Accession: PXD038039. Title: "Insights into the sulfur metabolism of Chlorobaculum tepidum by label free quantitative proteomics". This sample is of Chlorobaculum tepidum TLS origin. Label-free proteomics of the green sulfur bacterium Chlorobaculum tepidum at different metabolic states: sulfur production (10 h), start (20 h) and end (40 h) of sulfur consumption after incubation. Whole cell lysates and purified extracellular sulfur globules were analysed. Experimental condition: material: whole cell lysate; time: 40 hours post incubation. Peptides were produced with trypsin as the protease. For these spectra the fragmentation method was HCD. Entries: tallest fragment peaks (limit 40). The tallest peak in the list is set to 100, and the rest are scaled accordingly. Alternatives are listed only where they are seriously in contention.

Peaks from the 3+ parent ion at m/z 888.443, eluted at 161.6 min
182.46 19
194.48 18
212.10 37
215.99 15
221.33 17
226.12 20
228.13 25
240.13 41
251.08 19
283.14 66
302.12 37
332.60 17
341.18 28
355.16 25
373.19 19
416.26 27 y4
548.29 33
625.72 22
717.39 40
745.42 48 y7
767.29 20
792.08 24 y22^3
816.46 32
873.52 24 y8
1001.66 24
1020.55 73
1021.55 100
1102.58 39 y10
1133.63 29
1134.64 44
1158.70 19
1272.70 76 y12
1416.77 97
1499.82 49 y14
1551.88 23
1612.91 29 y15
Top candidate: ASMPGMM[Oxidation]DTILNLGLNDKTVEGLAR (about even); alternatively ASMPGM[Oxidation]MDTILNLGLNDKTVEGLAR (less likely); alternatively ASM[Oxidation]PGMMDTILNLGLNDKTVEGLAR (less likely)
Protein: Pyruvate, phosphate dikinase (ppd, Q8KBV0)
Species: Chlorobaculum tepidum